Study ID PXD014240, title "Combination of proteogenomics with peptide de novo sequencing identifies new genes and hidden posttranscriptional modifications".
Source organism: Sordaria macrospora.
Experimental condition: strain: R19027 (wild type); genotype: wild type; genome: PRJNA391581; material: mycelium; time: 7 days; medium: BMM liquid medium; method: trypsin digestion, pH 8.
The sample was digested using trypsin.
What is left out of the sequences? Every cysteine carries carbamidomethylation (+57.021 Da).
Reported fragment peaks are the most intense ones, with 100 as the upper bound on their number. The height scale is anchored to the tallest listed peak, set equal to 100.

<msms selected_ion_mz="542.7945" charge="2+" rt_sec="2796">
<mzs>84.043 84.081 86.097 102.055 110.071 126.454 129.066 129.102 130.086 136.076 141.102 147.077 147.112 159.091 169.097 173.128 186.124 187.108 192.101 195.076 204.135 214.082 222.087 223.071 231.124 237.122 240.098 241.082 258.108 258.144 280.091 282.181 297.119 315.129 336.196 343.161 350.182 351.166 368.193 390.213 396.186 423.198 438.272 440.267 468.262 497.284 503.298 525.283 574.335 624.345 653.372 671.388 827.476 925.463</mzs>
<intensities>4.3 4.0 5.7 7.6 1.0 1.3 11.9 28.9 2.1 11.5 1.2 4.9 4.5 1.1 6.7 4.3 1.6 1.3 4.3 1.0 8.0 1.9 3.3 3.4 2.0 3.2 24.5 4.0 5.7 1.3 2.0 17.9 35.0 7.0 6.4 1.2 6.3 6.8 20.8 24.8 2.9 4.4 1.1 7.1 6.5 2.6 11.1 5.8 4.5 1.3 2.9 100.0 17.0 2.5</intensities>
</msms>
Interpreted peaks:
147.112 → y1 +K
204.135 → y2 +G
390.213 → y3 +W
503.298 → y4 +L
574.335 → y5 +A
671.388 → y6 +P
336.196 → y6 2+
827.476 → y8 +GV
258.108 → b2 +EQ
315.129 → b3 +G
129.102 → y1-H2O
130.086 → y1-NH3
186.124 → y2-H2O
187.108 → y2-NH3
240.098 → b2-H2O
241.082 → b2-NH3
297.119 → b3-H2O
396.186 → b4-H2O
102.055 → a1
141.102 → internal-PA-CO
169.097 → internal-PA
282.181 → internal-PAL
468.262 → internal-PALW
525.283 → internal-PALWG
84.081 → immonium K-NH3
86.097 → immonium L/I
159.091 → immonium W
Interpretation: EQGVPALWGK
Probability correct: 99%
Could also be: none close
Modified residues: none | Chemical formula: C50H77N13O14 | Calculated monoisotopic mass: 1083.5713 Da | Explained intensity: 74% | Source protein: Dihydroxyacetone kinase (SMACR_07350, A0A8S8ZQ04) | Order taken from the database: E1-Q2